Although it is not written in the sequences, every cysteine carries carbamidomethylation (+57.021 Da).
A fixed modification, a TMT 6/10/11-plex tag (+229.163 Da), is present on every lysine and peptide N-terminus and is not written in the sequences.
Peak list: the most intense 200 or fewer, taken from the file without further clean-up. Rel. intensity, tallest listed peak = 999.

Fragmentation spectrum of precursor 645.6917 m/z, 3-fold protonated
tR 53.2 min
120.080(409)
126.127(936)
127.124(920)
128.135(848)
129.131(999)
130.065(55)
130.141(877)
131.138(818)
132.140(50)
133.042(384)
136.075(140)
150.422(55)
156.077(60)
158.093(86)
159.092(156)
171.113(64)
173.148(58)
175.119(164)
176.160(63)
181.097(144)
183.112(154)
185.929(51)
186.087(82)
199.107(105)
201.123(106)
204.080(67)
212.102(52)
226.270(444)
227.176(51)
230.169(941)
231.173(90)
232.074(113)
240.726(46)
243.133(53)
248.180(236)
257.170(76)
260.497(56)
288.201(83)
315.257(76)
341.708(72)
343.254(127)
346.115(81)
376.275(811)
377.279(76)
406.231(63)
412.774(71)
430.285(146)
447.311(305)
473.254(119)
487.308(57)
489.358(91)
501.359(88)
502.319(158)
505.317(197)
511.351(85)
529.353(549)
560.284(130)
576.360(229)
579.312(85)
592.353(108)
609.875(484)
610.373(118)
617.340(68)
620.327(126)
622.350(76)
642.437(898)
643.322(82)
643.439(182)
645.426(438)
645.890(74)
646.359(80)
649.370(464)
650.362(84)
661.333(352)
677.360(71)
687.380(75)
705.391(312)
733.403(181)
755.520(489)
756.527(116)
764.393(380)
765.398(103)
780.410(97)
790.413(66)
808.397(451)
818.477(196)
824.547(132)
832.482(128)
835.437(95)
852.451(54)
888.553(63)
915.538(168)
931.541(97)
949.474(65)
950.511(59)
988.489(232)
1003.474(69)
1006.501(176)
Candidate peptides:
- LSVLLCANADGSEK - confident
Mods: only the fixed ones
Molecular formula: C77[13C]8H145N19[15N]2O27S
Calculated monoisotopic mass: 1934.0549 Da
Error: -0.8 ppm
Matched intensity: 56%
Bond coverage: 12 of 13
Protein match: Major centromere autoantigen B (CENPB, P07199)
Location: 225-238
Protein's organism: Homo sapiens
Residues whose order the peaks leave open: C6-A7
Marked peaks:
* 129.131 = reporter ion
* 230.169 = intact tag
* 126.127 = reporter ion
* 127.124 = reporter ion
* 642.437 = b4
* 130.141 = reporter ion
* 128.135 = reporter ion
* 131.138 = reporter ion
* 376.275 = y1
* 529.353 = b3
* 755.520 = b5
* 649.370 = y4
* 133.042 = Imm-C(cam)
* 764.393 = y5
* 505.317 = y2
* 643.439 = b4 isotope
* 430.285 = b2
* 343.254 = b1
* 756.527 = b5 isotope
* 592.353 = y3
* 765.398 = y5 isotope
* 835.437 = y6
* 231.173 = intact tag isotope
* 501.359 = a3
* 346.115 = int CAN
* 377.279 = y1 isotope
* 315.257 = a1
* 949.474 = y7
* 487.308 = y2-H2O
* 132.140 = reporter ion isotope

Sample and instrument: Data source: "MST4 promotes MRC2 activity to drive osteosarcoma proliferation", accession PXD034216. The sample derives from Homo sapiens. Recorded for this sample: strain: SaOS-2; material: osteosarcoma cells; tmt mix: MST4 overexpression and empty vector control, three replicates each. The digest was prepared with trypsin. Run on Orbitrap Fusion, fragmented with HCD.